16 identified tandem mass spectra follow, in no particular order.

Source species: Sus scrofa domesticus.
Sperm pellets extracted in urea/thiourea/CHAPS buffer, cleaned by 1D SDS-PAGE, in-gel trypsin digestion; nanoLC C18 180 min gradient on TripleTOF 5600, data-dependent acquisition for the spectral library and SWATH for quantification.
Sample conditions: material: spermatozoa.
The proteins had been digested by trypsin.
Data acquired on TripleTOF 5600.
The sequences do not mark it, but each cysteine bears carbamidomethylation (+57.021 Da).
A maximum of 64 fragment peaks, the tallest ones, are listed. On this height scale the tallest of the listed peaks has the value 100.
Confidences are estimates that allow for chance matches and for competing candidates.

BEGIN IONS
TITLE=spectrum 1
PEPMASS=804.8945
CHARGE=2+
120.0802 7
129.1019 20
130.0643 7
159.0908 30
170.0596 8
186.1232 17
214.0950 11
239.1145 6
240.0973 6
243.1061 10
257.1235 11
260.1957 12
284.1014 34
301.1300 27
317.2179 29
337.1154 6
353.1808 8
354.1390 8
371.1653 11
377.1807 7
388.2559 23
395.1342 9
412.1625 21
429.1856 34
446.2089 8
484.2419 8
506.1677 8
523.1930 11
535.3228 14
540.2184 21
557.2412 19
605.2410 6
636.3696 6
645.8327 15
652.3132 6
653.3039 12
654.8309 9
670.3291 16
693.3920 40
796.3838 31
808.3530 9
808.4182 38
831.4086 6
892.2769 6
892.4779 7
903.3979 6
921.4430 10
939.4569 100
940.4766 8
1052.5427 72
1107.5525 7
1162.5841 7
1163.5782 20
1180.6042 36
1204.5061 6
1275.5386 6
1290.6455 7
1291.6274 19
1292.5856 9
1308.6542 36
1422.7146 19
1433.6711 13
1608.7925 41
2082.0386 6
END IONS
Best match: WNQQIMDGTFAGKI (99%)
What each peak is: imm F (120.0802) | imm W (159.0908) | int(GK) (186.1232) | int(NQ) (243.1061) | int(QQ) (257.1235) | y_2 (260.1957) | b_2-NH3 (284.1014) | b_2 (301.1300) | y_3 (317.2179) | int(NQQ) (371.1653) | int(GTFA) (377.1807) | y_4 (388.2559) | b_3-NH3 (412.1625) | b_3 (429.1856) | y_5 (535.3228) | b_4-NH3 (540.2184) | b_4 (557.2412) | y_6 (636.3696) | y_12-H2O^2 (645.8327) | b_5-H2O (652.3132) | b_5-NH3 (653.3039) | y_12^2 (654.8309) | b_5 (670.3291) | y_7 (693.3920) | precursor-NH3^2 (796.3838) | y_8 (808.4182) | y_9-H2O (921.4430) | y_9 (939.4569) | y_10 (1052.5427) | y_11-H2O (1162.5841) | y_11-NH3 (1163.5782) | y_11 (1180.6042) | b_10-NH3 (1204.5061) | b_11-NH3 (1275.5386) | y_12-H2O (1290.6455) | y_12-NH3 (1291.6274) | b_11 (1292.5856) | y_12 (1308.6542) | y_13 (1422.7146)

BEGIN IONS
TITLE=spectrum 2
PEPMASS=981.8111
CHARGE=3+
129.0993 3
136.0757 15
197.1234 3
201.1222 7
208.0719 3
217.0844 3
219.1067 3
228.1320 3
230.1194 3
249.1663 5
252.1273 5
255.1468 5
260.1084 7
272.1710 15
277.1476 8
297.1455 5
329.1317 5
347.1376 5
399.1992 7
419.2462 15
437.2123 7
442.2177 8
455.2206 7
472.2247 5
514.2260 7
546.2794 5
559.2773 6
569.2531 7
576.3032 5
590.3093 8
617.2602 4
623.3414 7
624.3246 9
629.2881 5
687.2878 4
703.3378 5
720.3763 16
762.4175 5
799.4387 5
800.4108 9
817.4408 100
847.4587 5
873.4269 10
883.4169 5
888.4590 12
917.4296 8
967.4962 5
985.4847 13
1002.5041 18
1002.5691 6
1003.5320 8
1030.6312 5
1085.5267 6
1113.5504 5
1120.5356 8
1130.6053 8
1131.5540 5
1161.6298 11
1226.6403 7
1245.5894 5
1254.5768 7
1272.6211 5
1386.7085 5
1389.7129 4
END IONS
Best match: MQSLVQWGLDSYEYLQNAPPGFFPR (90%)
What each peak is: imm Y (136.0757) | int(SL) (201.1222) | int(VQ) (228.1320) | y_2-NH3 (255.1468) | b_2 (260.1084) | y_2 (272.1710) | b_3-H2O (329.1317) | b_3 (347.1376) | int(PPGF) (399.1992) | y_3 (419.2462) | b_4-H2O (442.2177) | y_5 (623.3414) | y_6 (720.3763) | y_7-NH3 (800.4108) | y_7 (817.4408) | b_7 (873.4269) | y_8 (888.4590) | y_9-NH3 (985.4847) | y_9 (1002.5041) | y_10-NH3 (1113.5504) | y_19-NH3^2 (1120.5356) | y_11-NH3 (1226.6403) | b_11 (1245.5894) | y_12-NH3 (1389.7129)

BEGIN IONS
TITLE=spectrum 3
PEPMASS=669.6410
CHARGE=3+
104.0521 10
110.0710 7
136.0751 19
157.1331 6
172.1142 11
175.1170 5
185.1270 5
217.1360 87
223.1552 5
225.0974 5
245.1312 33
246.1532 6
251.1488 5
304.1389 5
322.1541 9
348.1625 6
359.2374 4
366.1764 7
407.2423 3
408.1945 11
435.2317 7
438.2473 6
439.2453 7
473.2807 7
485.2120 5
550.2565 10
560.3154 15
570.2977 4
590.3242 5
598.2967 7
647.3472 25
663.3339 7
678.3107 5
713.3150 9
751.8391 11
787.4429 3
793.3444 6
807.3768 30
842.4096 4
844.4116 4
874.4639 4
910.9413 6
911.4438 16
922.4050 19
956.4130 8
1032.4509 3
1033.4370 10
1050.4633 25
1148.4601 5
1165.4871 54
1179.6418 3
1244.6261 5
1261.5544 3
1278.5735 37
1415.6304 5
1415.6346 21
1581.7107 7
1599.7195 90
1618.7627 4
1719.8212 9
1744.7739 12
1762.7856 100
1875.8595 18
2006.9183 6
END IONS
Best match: MLYPSHLDQDCSSNIAR (99%)
What each peak is: imm M (104.0521) | imm H (110.0710) | imm Y (136.0751) | int(IA-CO) (157.1331) | y_1 (175.1170) | int(IA) (185.1270) | a_2 (217.1360) | int(HL-CO) (223.1552) | int(SH) (225.0974) | b_2 (245.1312) | y_2 (246.1532) | int(HL) (251.1488) | y_3 (359.2374) | int(HLD) (366.1764) | b_3 (408.1945) | int(PSHL) (435.2317) | y_4 (473.2807) | int(YPSH) (485.2120) | y_5 (560.3154) | y_6 (647.3472) | y_13^2 (751.8391) | y_7 (807.3768) | y_8 (922.4050) | y_9-H2O (1032.4509) | y_9-NH3 (1033.4370) | y_9 (1050.4633) | y_10-NH3 (1148.4601) | y_10 (1165.4871) | y_11-NH3 (1261.5544) | y_11 (1278.5735) | y_12 (1415.6346) | y_14-H2O (1581.7107) | y_14 (1599.7195) | y_15-H2O (1744.7739) | y_15 (1762.7856) | y_16 (1875.8595)

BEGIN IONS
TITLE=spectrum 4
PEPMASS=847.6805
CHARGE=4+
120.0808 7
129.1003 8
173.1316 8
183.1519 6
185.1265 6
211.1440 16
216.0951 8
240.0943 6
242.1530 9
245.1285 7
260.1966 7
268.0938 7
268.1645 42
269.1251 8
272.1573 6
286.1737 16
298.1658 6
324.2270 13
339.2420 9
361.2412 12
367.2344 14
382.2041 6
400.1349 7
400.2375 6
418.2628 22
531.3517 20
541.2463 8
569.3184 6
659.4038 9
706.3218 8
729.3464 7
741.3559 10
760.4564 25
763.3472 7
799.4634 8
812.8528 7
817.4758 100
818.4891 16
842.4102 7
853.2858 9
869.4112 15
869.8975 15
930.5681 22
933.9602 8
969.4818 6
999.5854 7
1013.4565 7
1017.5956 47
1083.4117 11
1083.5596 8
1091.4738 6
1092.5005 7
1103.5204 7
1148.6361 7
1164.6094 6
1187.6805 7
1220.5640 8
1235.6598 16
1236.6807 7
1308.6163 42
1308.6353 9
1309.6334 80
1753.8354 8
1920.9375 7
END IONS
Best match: QQCDNSHKTPFISPLLASQSMSIGTQIGTLK (90%)
What each peak is: imm F (120.0808) | int(LA) (185.1265) | int(PL) (211.1440) | b_2-NH3 (240.0943) | int(PF) (245.1285) | y_2 (260.1966) | int(PLL) (324.2270) | y_3 (361.2412) | b_3-NH3 (400.1349) | y_8-H2O^2 (400.2375) | y_4 (418.2628) | y_5 (531.3517) | y_6 (659.4038) | y_7 (760.4564) | b_13-H2O^2 (763.3472) | y_8-H2O (799.4634) | y_8 (817.4758) | b_7-NH3 (853.2858) | y_9 (930.5681) | b_16^2 (933.9602) | b_17^2 (969.4818) | y_10-H2O (999.5854) | y_10 (1017.5956) | y_11 (1148.6361) | b_22-H2O^2 (1220.5640) | y_12 (1235.6598) | b_15 (1753.8354) | b_17-NH3 (1920.9375)

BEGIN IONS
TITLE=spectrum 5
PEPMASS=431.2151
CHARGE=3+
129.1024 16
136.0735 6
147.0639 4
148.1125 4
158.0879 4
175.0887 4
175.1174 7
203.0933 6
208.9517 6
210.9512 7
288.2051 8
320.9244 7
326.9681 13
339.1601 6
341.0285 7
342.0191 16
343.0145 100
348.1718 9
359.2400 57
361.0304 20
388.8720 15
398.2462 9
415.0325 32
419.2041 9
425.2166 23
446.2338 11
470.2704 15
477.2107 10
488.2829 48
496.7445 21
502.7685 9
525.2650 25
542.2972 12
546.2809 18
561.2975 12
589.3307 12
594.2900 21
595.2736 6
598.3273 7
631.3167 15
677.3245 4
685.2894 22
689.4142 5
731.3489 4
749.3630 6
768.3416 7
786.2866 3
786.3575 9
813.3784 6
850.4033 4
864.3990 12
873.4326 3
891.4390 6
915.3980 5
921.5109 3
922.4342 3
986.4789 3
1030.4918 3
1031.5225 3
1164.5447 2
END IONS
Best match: EAVKDCTEALR (99%)
What each peak is: y_1 (175.1174) | y_2 (288.2051) | y_3 (359.2400) | precursor-H2O^3 (425.2166) | y_4-H2O (470.2704) | y_4 (488.2829) | y_8^2 (496.7445) | b_5-H2O (525.2650) | y_9^2 (546.2809) | y_5 (589.3307) | b_6-H2O (685.2894) | y_6-H2O (731.3489) | y_6 (749.3630) | y_7 (864.3990) | b_8-H2O (915.3980)

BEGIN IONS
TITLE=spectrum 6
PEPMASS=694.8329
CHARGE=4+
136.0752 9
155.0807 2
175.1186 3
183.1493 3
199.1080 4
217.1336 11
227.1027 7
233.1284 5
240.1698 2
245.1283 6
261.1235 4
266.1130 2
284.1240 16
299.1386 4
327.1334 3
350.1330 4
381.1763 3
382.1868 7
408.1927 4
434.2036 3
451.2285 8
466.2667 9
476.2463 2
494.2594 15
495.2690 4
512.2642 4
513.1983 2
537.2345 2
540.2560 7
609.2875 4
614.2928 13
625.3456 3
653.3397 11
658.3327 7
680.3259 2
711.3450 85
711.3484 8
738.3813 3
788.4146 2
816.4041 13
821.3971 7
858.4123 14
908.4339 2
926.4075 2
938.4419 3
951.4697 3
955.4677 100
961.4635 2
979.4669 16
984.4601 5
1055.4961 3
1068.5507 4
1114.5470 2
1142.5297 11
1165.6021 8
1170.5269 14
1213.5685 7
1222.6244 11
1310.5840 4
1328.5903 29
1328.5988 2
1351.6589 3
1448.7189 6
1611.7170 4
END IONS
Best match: ASPFHIYYYADPEGPLPFPYFER (99%)
What each peak is: imm Y (136.0752) | int(GP) (155.0807) | y_1 (175.1186) | int(PE-CO) (199.1080) | int(PF-CO) (217.1336) | int(PE) (227.1027) | int(PY-CO) (233.1284) | int(PF) (245.1283) | int(PY) (261.1235) | int(ADP) (284.1240) | y_4-NH3^2 (299.1386) | int(YY) (327.1334) | int(YAD) (350.1330) | int(PEGP) (381.1763) | int(PFH) (382.1868) | int(FPY) (408.1927) | y_3-NH3 (434.2036) | y_3 (451.2285) | int(PEGPL) (494.2594) | int(PFHI) (495.2690) | a_5 (512.2642) | int(YYAD) (513.1983) | int(PYFE) (537.2345) | b_5 (540.2560) | y_4 (614.2928) | a_6 (625.3456) | b_6 (653.3397) | int(PFHIY) (658.3327) | y_5 (711.3450) | b_7 (816.4041) | int(PFHIYY) (821.3971) | y_6 (858.4123) | y_7-NH3 (938.4419) | a_8 (951.4697) | y_7 (955.4677) | b_8-H2O (961.4635) | b_8 (979.4669) | y_8 (1068.5507) | b_9 (1142.5297) | y_9 (1165.6021) | b_10 (1213.5685) | y_10 (1222.6244) | b_11-H2O (1310.5840) | b_11 (1328.5988) | y_11 (1351.6589) | y_12 (1448.7189) | b_14 (1611.7170)

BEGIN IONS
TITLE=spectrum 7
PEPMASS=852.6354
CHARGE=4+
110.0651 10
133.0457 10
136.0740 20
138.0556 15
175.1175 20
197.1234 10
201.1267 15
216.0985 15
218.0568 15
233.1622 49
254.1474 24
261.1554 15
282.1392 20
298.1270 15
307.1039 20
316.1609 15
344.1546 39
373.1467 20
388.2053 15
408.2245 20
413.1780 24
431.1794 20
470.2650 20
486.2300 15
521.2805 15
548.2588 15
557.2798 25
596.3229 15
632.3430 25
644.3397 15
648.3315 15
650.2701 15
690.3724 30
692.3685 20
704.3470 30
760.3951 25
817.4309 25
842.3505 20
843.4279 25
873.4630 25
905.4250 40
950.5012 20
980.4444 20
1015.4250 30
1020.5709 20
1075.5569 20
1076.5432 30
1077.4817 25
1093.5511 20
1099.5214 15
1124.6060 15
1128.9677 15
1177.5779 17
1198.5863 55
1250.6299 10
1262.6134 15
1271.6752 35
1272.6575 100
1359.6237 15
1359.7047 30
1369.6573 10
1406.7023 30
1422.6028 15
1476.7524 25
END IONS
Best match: IFEGGKLQFMVQGCENM(+15.99)CPSM(+15.99)NLFSHGTR (85%)
What each peak is: y_1 (175.1175) | a_2 (233.1622) | b_2 (261.1554) | y_3-NH3 (316.1609) | b_5-H2O (486.2300) | y_5 (557.2798) | b_6 (632.3430) | y_6 (704.3470) | y_7 (817.4309) | y_14^2 (842.3505) | b_9 (1020.5709) | y_19^2 (1128.9677) | y_11 (1262.6134) | y_12 (1422.6028)

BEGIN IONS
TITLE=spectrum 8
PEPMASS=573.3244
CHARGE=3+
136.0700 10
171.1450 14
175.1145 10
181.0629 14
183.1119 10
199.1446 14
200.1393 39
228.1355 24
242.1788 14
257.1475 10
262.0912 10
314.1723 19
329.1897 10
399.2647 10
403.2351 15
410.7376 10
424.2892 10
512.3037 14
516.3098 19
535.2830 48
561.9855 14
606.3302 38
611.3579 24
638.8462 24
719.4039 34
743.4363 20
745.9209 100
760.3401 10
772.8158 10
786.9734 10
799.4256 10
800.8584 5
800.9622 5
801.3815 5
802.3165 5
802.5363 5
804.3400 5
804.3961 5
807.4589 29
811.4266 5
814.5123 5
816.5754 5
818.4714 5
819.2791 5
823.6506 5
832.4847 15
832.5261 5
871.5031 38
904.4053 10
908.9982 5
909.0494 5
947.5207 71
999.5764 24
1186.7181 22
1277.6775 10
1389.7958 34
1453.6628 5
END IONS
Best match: NLTINYKQNLIEVR (99%)
What each peak is: a_2 (200.1393) | b_2 (228.1355) | y_3 (403.2351) | y_4 (516.3098) | y_10^2 (638.8462) | y_6 (743.4363) | y_12^2 (745.9209) | y_7 (871.5031) | y_8 (999.5764) | y_11 (1389.7958)

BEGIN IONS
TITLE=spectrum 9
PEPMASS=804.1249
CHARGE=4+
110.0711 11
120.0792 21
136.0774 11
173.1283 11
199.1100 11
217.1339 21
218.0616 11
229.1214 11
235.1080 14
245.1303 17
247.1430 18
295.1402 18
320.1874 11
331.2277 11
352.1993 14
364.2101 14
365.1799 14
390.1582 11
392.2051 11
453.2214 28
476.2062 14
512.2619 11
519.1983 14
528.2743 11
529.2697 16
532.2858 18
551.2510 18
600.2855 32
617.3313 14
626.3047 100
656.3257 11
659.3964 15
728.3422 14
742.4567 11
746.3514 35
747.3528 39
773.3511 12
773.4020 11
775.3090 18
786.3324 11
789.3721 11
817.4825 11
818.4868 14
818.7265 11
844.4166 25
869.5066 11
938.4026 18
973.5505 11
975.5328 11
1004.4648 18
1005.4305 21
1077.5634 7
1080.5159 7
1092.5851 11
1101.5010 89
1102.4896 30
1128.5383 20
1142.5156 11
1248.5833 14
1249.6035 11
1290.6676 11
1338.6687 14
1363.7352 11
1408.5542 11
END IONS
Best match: EPPFFQPPTSPLPQNQCFPCAFPCPPR (90%)
What each peak is: imm F (120.0792) | a_2 (199.1100) | int(PF-CO) (217.1339) | int(PF) (245.1303) | y_3-NH3 (352.1993) | b_4-H2O (453.2214) | y_9^2 (551.2510) | b_5-H2O (600.2855) | y_5 (626.3047) | b_6-H2O (728.3422) | b_6 (746.3514) | y_7 (844.4166) | y_15^2 (938.4026) | y_9 (1101.5010) | b_10 (1128.5383) | y_10 (1248.5833) | b_12 (1338.6687)

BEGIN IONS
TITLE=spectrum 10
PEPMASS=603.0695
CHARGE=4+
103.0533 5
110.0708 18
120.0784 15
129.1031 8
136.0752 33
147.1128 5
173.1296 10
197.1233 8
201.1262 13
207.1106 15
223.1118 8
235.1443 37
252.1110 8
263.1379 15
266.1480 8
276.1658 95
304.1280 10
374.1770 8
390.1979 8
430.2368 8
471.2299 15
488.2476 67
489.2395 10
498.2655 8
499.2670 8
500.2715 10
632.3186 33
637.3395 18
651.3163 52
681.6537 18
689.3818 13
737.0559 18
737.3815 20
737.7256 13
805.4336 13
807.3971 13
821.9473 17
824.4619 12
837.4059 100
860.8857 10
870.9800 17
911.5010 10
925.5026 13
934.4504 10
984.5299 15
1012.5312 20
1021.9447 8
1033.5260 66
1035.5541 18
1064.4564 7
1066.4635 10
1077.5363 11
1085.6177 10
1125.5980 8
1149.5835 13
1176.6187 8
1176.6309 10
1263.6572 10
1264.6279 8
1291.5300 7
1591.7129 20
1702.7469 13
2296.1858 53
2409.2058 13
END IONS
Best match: ISVSRPPVTSTHNPVSVYPDTR (90%)
What each peak is: imm H (110.0708) | imm Y (136.0752) | a_2 (173.1296) | b_2 (201.1262) | int(VY-CO) (235.1443) | int(HN) (252.1110) | int(VY) (263.1379) | y_2 (276.1658) | y_4 (488.2476) | y_5 (651.3163) | y_20^3 (737.0559) | b_14^2 (737.3815) | b_16-NH3^2 (821.9473) | y_7 (837.4059) | b_17-H2O^2 (870.9800) | y_9 (1033.5260) | y_21 (2296.1858)

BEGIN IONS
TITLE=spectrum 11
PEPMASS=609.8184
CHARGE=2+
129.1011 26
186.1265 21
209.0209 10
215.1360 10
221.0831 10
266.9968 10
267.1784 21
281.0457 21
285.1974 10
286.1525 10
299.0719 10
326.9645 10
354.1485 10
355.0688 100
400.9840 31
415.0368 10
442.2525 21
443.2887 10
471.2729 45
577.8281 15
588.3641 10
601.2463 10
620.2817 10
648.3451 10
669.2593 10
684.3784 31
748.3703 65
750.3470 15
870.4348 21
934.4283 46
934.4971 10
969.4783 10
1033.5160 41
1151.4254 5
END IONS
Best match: GKVWPTAANM(+15.99)K (90%)
What each peak is: y_1-H2O (129.1011) | b_2 (186.1265) | b_3-H2O (267.1784) | b_3 (285.1974) | b_4 (471.2729) | y_7 (748.3703) | y_8 (934.4283) | y_9 (1033.5160)

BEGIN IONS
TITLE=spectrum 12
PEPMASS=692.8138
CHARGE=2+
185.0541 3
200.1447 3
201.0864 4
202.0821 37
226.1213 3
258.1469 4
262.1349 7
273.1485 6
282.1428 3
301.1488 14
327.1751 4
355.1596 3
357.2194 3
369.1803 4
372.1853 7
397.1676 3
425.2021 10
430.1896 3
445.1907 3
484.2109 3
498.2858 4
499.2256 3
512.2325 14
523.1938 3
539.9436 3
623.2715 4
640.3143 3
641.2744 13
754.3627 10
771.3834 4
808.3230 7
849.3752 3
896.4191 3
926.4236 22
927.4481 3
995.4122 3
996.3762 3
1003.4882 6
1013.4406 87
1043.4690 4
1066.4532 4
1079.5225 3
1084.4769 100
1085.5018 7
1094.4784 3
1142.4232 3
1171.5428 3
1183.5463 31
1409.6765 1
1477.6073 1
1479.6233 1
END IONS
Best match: SNVASGDIESYDK (99%)
What each peak is: b_2-NH3 (185.0541) | b_2 (202.0821) | y_2 (262.1349) | b_3 (301.1488) | b_4-NH3 (355.1596) | b_4 (372.1853) | y_3 (425.2021) | int(DIES) (445.1907) | y_4 (512.2325) | y_5-H2O (623.2715) | y_5 (641.2744) | y_6 (754.3627) | y_8 (926.4236) | y_9-H2O (995.4122) | y_9 (1013.4406) | y_10-H2O (1066.4532) | y_10 (1084.4769) | y_11 (1183.5463)

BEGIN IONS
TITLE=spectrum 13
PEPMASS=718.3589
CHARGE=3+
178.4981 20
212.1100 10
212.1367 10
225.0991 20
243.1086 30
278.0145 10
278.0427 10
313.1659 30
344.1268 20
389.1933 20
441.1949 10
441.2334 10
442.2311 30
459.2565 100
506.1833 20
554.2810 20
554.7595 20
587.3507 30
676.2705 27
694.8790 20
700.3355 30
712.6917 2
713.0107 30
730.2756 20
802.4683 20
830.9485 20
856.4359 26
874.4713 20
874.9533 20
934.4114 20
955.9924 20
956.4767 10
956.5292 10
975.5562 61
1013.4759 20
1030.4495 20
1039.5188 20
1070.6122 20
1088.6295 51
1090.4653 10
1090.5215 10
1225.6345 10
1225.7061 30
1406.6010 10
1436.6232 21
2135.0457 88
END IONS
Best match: QNYSSNAYHLSSTIKPNTK (90%)
What each peak is: b_2-H2O (225.0991) | b_2 (243.1086) | y_4-NH3 (442.2311) | y_4 (459.2565) | y_5 (587.3507) | b_6-H2O (676.2705) | y_12^2 (694.8790) | precursor-NH3^3 (712.6917) | y_15^2 (830.9485) | y_17^2 (955.9924) | y_9 (975.5562) | y_10-H2O (1070.6122) | y_10 (1088.6295) | y_11 (1225.7061) | b_13-NH3 (1436.6232)

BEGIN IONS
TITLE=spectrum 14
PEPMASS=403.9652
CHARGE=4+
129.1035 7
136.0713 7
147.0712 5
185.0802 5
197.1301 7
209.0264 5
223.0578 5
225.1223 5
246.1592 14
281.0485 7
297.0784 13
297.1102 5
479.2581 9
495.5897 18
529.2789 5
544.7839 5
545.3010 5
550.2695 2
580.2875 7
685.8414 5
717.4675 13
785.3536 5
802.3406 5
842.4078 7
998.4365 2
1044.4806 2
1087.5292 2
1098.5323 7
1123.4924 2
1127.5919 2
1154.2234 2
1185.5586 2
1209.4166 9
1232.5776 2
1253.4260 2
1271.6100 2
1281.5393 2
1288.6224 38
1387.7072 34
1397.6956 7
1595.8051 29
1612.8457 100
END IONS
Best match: KPVEAFRECHLAR (99%)
What each peak is: y_2 (246.1592) | b_8^2 (479.2581) | y_12^3 (495.5897) | y_8^2 (544.7839) | b_9-H2O^2 (550.2695) | y_9^2 (580.2875) | y_11-NH3^2 (685.8414) | y_10-NH3 (1271.6100) | y_10 (1288.6224) | y_11 (1387.7072) | precursor (1612.8457)

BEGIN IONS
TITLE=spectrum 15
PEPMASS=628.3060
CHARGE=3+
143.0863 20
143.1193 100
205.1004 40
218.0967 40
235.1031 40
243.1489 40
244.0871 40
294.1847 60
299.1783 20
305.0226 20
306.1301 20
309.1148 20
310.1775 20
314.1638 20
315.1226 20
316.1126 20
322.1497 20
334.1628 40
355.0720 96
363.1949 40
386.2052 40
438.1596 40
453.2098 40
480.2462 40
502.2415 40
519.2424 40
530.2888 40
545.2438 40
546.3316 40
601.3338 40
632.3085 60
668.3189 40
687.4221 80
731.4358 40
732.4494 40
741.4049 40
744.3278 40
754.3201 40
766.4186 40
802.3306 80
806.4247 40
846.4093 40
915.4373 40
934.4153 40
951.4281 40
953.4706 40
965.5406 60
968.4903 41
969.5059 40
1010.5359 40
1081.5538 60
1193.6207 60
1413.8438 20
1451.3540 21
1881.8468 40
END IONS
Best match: AVNEMQELNNLFADFK (90%)
What each peak is: a_2 (143.1193) | y_2 (294.1847) | y_5^2 (314.1638) | y_4 (480.2462) | b_5 (545.2438) | b_7 (802.3306) | b_8 (915.4373) | y_8 (968.4903) | y_9 (1081.5538)

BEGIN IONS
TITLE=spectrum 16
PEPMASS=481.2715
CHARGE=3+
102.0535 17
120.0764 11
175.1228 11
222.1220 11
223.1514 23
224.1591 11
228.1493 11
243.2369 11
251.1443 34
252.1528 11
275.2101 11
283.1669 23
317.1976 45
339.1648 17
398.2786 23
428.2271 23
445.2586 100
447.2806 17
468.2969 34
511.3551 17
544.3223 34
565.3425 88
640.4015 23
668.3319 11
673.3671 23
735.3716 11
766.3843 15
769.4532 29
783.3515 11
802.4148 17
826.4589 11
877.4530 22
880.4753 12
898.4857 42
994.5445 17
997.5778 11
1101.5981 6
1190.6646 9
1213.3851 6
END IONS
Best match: KLGVLEEEVQAAR (99%)
What each peak is: y_1 (175.1228) | y_3 (317.1976) | b_4 (398.2786) | y_4-NH3 (428.2271) | y_4 (445.2586) | b_5 (511.3551) | y_5 (544.3223) | b_6 (640.4015) | y_6 (673.3671) | b_7 (769.4532) | y_7 (802.4148) | b_8-H2O (880.4753) | b_8 (898.4857) | b_9 (997.5778)